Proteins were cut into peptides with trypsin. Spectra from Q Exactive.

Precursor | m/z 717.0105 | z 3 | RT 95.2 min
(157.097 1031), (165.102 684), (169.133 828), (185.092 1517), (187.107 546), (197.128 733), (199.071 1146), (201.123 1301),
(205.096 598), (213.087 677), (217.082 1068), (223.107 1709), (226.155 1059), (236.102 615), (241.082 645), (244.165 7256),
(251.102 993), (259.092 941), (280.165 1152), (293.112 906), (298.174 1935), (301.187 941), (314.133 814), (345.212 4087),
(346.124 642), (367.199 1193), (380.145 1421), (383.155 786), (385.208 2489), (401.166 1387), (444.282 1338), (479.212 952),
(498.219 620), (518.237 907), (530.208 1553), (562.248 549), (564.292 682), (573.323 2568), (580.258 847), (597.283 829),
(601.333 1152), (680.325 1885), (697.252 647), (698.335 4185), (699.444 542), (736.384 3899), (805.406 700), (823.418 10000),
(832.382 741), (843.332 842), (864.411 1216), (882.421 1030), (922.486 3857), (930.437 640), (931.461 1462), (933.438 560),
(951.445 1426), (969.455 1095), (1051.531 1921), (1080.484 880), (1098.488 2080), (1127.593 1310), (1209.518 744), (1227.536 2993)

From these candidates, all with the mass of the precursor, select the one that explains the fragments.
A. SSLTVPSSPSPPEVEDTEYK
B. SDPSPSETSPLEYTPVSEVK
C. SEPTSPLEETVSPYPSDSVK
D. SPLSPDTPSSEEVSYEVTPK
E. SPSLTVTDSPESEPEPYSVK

SPLSPDTPSSEEVSYEVTPK, listed as D. Count of matched b and y ions: 0 for A, 4 for B, 2 for C, 17 for D and 3 for E.

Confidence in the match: 98%
Fragment matches: {"157.097": "a2", "185.092": "b2", "187.107": "internal VS", "199.071": "internal DT-H2O", "201.123": "internal LS", "213.087": "internal PD", "217.082": "internal DT", "223.107": "internal SY-CO", "226.155": "y2-H2O", "241.082": "internal EE-H2O", "244.165": "y2", "251.102": "internal SY", "259.092": "internal EE", "280.165": "b3-H2O", "293.112": "internal YE", "298.174": "b3", "314.133": "internal PDT", "345.212": "y3", "346.124": "internal SEE", "367.199": "b4-H2O", "380.145": "internal SYE", "385.208": "b4", "401.166": "internal SPDT", "444.282": "y4", "479.212": "internal EVSY", "498.219": "internal PDTPS", "530.208": "internal PSSEE", "573.323": "y5", "597.283": "b6", "680.325": "b7-H2O", "698.335": "b7", "736.384": "y6", "805.406": "y7-H2O", "823.418": "y7", "864.411": "b9-H2O", "882.421": "b9", "922.486": "y8", "951.445": "b10-H2O", "969.455": "b10", "1051.531": "y9", "1080.484": "b11-H2O", "1098.488": "b11", "1209.518": "b12-H2O", "1227.536": "b12"}